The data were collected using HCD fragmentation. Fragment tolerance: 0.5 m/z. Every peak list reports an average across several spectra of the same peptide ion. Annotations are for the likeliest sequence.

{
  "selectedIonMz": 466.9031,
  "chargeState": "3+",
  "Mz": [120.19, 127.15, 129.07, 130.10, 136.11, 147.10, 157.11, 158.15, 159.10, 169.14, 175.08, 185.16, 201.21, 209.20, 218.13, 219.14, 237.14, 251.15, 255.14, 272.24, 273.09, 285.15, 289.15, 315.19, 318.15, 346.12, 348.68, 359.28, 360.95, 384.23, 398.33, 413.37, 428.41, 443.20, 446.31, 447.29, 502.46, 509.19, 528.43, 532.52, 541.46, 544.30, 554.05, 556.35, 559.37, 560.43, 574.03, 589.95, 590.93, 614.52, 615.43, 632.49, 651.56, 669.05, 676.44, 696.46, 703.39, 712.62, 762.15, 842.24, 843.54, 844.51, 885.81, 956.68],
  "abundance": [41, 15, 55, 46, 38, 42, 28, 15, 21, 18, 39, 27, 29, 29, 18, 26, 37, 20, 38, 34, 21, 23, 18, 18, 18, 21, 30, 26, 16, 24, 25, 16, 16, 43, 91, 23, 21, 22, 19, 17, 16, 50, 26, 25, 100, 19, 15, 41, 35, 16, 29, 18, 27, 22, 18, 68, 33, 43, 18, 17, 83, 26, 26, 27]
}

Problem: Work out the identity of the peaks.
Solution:
175.08 → y1 +R
272.24 → y2 +P
359.28 → y3 +S
446.31 → y4 +S
559.37 → y5 +L
696.46 → y6 +H
348.68 → y6²⁺
843.54 → y7 +F
956.68 → y8 +I
651.56 → y11²⁺ +GC(+57.02)Q
315.19 → b3 +PGC(+57.02)
443.20 → b4 +Q
556.35 → b5 +I
703.39 → b6 +F
127.15 → a2
120.19 → Imm-F
447.29 → y4 M+1
560.43 → y5 M+1
844.51 → y7 M+1

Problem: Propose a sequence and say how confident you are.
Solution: PGC(+57.02)QIFHLSSPR
ID confidence: near certain

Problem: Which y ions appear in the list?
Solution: y1, y2, y3, y4, y5, y6, y7, y8 and y11.

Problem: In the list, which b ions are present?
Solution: b3, b4, b5 and b6.

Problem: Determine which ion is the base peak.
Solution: What appears at m/z 559.37 is y5, namely the last 5 residues (LSSPR), charge 1+.

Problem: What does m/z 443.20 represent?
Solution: Ion: b4. m/z: 443.20. Corresponds to the first 4 residues (PGCQ), charge 1+.